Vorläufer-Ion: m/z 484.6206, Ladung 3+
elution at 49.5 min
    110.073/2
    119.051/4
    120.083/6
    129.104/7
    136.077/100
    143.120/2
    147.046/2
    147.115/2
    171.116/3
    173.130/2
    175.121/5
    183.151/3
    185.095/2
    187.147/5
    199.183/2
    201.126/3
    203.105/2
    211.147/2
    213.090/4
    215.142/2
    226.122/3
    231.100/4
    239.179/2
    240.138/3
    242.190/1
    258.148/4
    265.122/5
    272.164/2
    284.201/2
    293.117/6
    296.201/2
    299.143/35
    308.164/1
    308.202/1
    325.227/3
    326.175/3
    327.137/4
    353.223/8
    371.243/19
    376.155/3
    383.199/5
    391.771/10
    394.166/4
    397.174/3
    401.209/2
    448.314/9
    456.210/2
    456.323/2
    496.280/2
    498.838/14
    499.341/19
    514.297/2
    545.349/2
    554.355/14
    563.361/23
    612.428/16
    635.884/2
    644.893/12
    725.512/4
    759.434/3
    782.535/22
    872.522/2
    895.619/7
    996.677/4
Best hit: YYETLGLLKPVR 99%
Monoisotopic mass: 1450.8184 Da | Precursor mass error: +14.8 ppm | Share of listed intensity explained: 81% | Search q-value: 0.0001 | Residues the ladder does not order: P10-V11
Fragment ions:
- y(1), 175.121
- y(3), 371.243
- y(4), 499.341
- y(5), 612.428
- y(6), 725.512
- y(7), 782.535
- y(7)(2+), 391.771
- y(8), 895.619
- y(8)(2+), 448.314
- y(9), 996.677
- y(9)(2+), 498.838
- y(10)(2+), 563.361
- y(11)(2+), 644.893
- b(2), 327.137
- y(10)-H2O(2+), 554.355
- y(11)-H2O(2+), 635.884
- a(2), 299.143
- internal LG-CO, 143.120
- internal LG, 171.116
- internal TL-CO, 187.147
- internal ET-CO, 203.105
- internal ET-H2O, 213.090
- internal TL, 215.142
- internal ET, 231.100
- internal LK, 242.190
- internal YE-CO, 265.122
- internal TLG, 272.164
- internal LGL, 284.201
- internal YE, 293.117
- internal KPV, 325.227
- internal YET-H2O, 376.155
- internal YET, 394.166
- internal ETLG, 401.209
- Y immonium, 136.077

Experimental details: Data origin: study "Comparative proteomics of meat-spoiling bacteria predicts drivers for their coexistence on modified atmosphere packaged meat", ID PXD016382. Sample conditions: material: bacterial cells; medium: meat simulation medium; time: exponential growth phase. Proteins were digested with trypsin. The instrument in this experiment was Q Exactive HF-X; ions were fragmented by HCD.